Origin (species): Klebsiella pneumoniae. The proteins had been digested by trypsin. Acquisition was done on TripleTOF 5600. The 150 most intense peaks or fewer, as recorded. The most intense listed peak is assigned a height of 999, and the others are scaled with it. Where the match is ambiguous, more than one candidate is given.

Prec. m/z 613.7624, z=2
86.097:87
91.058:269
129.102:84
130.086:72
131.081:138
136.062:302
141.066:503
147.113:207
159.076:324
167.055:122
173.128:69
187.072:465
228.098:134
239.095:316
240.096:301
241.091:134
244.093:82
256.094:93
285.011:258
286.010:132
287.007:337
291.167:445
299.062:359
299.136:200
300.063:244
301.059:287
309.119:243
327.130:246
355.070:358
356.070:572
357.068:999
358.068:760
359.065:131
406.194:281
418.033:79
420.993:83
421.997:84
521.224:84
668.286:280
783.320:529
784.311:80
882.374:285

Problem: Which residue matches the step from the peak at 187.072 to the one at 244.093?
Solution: The difference is 57.021, which corresponds to glycine (G), residue mass 57.021.

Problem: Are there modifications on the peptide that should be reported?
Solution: No, nothing to report.

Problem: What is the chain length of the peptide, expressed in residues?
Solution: Its length is 12 residues.

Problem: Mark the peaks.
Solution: y1 +K at 147.11, y3 +GS at 291.17, y4 +D at 406.19, y5 +D at 521.22, y6 +F at 668.29, y7 +D at 783.32, b2 +AD at 187.07, b3 +G at 244.09, y1-H2O at 129.10, y1-NH3 at 130.09, b4-H2O at 327.13, a2 at 159.08

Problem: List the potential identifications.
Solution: ADGTVDFDDGSK - 99%